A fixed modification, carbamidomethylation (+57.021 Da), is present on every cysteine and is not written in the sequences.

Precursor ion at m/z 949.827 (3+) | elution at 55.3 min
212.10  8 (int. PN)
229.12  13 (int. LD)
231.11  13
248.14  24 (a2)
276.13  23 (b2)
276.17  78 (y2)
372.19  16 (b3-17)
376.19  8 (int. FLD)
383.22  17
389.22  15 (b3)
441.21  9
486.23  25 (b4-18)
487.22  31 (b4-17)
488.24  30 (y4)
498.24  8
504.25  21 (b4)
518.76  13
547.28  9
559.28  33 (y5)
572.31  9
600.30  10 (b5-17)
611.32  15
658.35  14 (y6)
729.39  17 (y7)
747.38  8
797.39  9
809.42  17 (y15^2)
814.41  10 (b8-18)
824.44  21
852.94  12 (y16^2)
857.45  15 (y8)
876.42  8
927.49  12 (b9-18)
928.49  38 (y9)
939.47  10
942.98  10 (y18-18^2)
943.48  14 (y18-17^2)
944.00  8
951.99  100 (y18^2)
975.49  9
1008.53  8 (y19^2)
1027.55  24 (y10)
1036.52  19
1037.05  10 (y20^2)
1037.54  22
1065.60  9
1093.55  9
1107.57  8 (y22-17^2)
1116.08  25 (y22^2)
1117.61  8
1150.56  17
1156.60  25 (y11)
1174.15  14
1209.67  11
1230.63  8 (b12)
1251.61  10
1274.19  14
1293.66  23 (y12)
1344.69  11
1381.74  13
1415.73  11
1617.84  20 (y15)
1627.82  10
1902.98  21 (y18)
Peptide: QFLDIGTGIPTSPNLHEVAQAVAPDTR [95%]; QFLDIGTGIPTSPNLHEVAQGIAPDTR [5%]
Modified residues: none
Molecular formula: C125H199N35O41
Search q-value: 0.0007
Source protein: Methyltransferase (FRAAL0617, Q0RT12)
Location: 86-112
Protein's organism: Frankia alni
Order not fixed by the main ion series: Q1-F2, G6-T7, P10-T11, P13-L15, P24-D25, T26-R27

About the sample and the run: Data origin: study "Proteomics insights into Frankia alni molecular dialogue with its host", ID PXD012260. Origin (species): Frankia alni ACN14a. Recorded for this sample: strain: ACN14a. Cleavage enzyme: trypsin. The instrument was Q Exactive.